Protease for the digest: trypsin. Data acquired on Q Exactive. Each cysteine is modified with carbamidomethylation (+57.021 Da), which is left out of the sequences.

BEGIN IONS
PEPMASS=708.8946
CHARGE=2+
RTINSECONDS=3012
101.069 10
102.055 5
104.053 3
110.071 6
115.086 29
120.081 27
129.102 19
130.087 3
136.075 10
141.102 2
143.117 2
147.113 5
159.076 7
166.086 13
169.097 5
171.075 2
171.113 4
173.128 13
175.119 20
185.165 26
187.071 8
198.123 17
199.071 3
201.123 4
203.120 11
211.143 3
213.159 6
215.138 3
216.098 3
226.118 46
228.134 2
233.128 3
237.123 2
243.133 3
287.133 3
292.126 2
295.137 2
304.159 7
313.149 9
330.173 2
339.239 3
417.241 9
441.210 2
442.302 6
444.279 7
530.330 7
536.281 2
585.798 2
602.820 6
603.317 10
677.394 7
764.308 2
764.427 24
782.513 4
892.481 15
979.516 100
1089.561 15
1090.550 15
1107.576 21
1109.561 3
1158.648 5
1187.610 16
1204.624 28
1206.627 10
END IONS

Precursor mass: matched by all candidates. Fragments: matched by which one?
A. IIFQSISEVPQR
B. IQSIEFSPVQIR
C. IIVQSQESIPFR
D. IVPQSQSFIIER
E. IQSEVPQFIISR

Answer: D
The b and y ions that match come to 1 for A, 1 for B, 1 for C, 12 for D and 1 for E.

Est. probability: 0.99
Matched peaks: 175.119 = y(1), 304.159 = y(2), 417.241 = y(3), 530.330 = y(4), 677.394 = y(5), 764.427 = y(6), 892.481 = y(7), 979.516 = y(8), 1107.576 = y(9), 1204.624 = y(10), 602.820 = y(10)(2+), 213.159 = b(2), 287.133 = y(2)-17, 1089.561 = y(9)-18, 1090.550 = y(9)-17, 1187.610 = y(10)-17, 185.165 = a(2), 198.123 = internal-PQ-28, 215.138 = internal-IE-28, 216.098 = internal-QS, 226.118 = internal-PQ, 243.133 = internal-IE, 295.137 = internal-PQS-18, 313.149 = internal-PQS, 441.210 = internal-PQSQ, 101.069 = imm. Q, 102.055 = imm. E, 120.081 = imm. F